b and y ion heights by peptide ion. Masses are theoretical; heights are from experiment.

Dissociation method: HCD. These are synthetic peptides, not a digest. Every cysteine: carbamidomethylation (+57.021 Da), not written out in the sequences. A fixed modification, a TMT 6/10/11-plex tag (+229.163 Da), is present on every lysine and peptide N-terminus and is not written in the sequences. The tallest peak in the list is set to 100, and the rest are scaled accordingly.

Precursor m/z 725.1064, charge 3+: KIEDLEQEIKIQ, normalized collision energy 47
(147.076 10) <y1>
(260.160 3) <y2>
(294.218 13) <b1 2+>
(350.760 6) <b2 2+>
(415.281 14) <b3 2+>
(472.794 100) <b4 2+>
(529.337 10) <b5 2+>
(587.428 14) <b1>
(593.858 19) <b6 2+>
(617.418 11) <y3>
(657.887 11) <b7 2+>
(722.408 6) <b8 2+>
(730.502 5) <y4>
(829.555 4) <b3>
(859.545 2) <y5>
(944.582 15) <b4>
(1057.666 3) <b5>
(1186.708 4) <b6>
(1314.767 2) <b7>
(1443.810 1) <b8>

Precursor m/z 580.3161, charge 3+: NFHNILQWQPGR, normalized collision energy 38
(175.119 8) <y1>
(232.140 1) <y2>
(314.674 39) <b3 2+>
(329.193 17) <y3>
(344.213 7) <b1>
(371.695 100) <b4 2+>
(428.237 17) <b5 2+>
(457.252 5) <y4>
(484.779 5) <b6 2+>
(491.282 27) <b2>
(548.809 2) <b7 2+>
(628.340 14) <b3>
(643.331 20) <y5>
(742.383 9) <b4>
(771.390 20) <y6>
(855.467 2) <b5>
(884.474 21) <y7>
(968.552 2) <b6>
(997.558 3) <y8>
(1111.601 3) <y9>

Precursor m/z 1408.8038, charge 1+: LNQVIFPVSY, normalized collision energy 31
(269.113 1) <y2>
(343.254 13) <b1>
(457.297 14) <b2>
(465.234 6) <y4>
(585.356 59) <b3>
(612.303 4) <y5>
(684.424 100) <b4>
(797.508 99) <b5>
(944.577 53) <b6>
(1041.629 2) <b7>
(1140.698 3) <b8>

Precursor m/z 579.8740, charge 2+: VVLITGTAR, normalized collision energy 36
(175.119 55) <y1>
(246.156 7) <y2>
(329.239 62) <b1>
(404.225 10) <y4>
(428.307 50) <b2>
(505.273 15) <y5>
(541.391 83) <b3>
(618.357 24) <y6>
(654.475 57) <b4>
(731.441 48) <y7>
(755.523 21) <b5>
(812.544 23) <b6>
(830.509 100) <y8>
(913.592 19) <b7>

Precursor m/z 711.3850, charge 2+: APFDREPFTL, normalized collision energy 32
(132.102 2) <y1>
(233.150 17) <y2>
(301.207 100) <b1>
(398.260 1) <b2>
(408.732 14) <b5 2+>
(473.253 31) <b6 2+>
(477.271 10) <y4>
(521.780 4) <b7 2+>
(545.328 5) <b3>
(561.285 2) <y9 2+>
(595.314 11) <b8 2+>
(606.313 2) <y5>
(645.838 15) <b9 2+>
(660.355 37) <b4>
(762.414 32) <y6>
(816.457 2) <b5>
(877.441 2) <y7>
(945.499 2) <b6>
(1024.510 1) <y8>
(1121.563 48) <y9>

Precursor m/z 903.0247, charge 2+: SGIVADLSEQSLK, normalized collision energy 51
(317.202 42) <b1>
(374.224 100) <b2>
(376.276 23) <y1>
(487.308 58) <b3>
(489.360 5) <y2>
(576.392 3) <y3>
(586.376 20) <b4>
(657.413 7) <b5>
(772.440 25) <b6>
(885.524 2) <b7>
(972.556 1) <b8>

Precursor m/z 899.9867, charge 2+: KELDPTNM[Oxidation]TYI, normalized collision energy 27
(295.165 9) <y2>
(396.213 2) <y3>
(521.321 3) <b5 2+>
(571.845 6) <b6 2+>
(587.428 4) <b1>
(628.866 22) <b7 2+>
(657.291 2) <y5>
(702.384 45) <b8 2+>
(716.471 5) <b2>
(752.908 79) <b9 2+>
(829.555 10) <b3>
(834.439 73) <b10 2+>
(855.392 36) <y7>
(944.582 100) <b4>
(970.419 2) <y8>
(1142.682 6) <b6>
(1256.725 8) <b7>
(1403.760 2) <b8>

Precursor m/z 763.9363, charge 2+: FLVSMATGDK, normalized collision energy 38
(376.276 100) <y1>
(377.239 85) <b1>
(490.323 89) <b2>
(548.324 24) <y3>
(589.391 57) <b3>
(649.372 26) <y4>
(676.423 35) <b4>
(720.409 28) <y5>
(807.464 19) <b5>
(851.449 18) <y6>
(878.501 19) <b6>
(938.481 49) <y7>
(979.548 9) <b7>
(1036.570 3) <b8>
(1037.550 23) <y8>
(1150.634 14) <y9>
(1151.597 19) <b9>

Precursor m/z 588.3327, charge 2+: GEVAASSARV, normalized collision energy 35
(118.086 8) <y1>
(274.187 10) <y2>
(287.192 33) <b1>
(345.224 14) <y3>
(416.234 100) <b2>
(432.257 8) <y4>
(515.303 61) <b3>
(519.289 10) <y5>
(529.793 25) <b9 2+>
(586.340 84) <b4>
(590.326 20) <y6>
(657.377 59) <b5>
(661.363 33) <y7>
(744.409 39) <b6>
(760.431 27) <y8>
(831.441 20) <b7>
(889.474 6) <y9>
(902.478 22) <b8>

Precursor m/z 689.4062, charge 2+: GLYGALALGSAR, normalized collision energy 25
(175.119 100) <y1>
(246.156 6) <y2>
(287.192 41) <b1>
(333.188 6) <y3>
(390.210 15) <y4>
(400.276 84) <b2>
(503.294 14) <y5>
(563.339 52) <b3>
(574.331 23) <y6>
(620.361 20) <b4>
(687.415 20) <y7>
(691.398 56) <b5>

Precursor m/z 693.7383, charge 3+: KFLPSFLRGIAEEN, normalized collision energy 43
(133.061 24) <y1>
(262.103 2) <y2>
(294.218 72) <b1 2+>
(367.752 100) <b2 2+>
(424.294 55) <b3 2+>
(472.820 3) <b4 2+>
(516.336 22) <b5 2+>
(587.428 32) <b1>
(589.871 23) <b6 2+>
(646.413 10) <b7 2+>
(724.463 2) <b8 2+>
(734.497 13) <b2>
(752.974 3) <b9 2+>
(788.390 2) <y7>
(845.034 2) <b11 2+>
(847.581 9) <b3>
(901.474 4) <y8>
(909.556 2) <b12 2+>
(1135.574 4) <y10>
(1178.734 2) <b6>
(1232.627 19) <y11>
(1492.779 3) <y13>

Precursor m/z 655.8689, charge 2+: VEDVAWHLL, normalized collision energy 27
(245.186 3) <y2>
(382.245 15) <y3>
(533.780 100) <b7 2+>
(568.324 4) <y4>
(573.308 7) <b3>
(590.322 70) <b8 2+>
(639.361 1) <y5>
(672.377 3) <b4>
(738.430 3) <y6>
(743.414 16) <b5>
(929.493 33) <b6>
(1066.552 2) <b7>

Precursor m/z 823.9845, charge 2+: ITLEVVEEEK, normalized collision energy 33
(343.254 100) <b1>
(376.276 63) <y1>
(444.302 62) <b2>
(481.274 1) <y6 2+>
(505.318 41) <y2>
(557.386 44) <b3>
(634.361 39) <y3>
(686.429 78) <b4>
(763.404 42) <y4>
(785.497 53) <b5>
(862.472 50) <y5>
(884.565 33) <b6>
(961.540 37) <y6>
(1013.608 21) <b7>
(1090.583 27) <y7>
(1142.651 14) <b8>
(1203.667 18) <y8>
(1271.693 12) <b9>
(1304.715 38) <y9>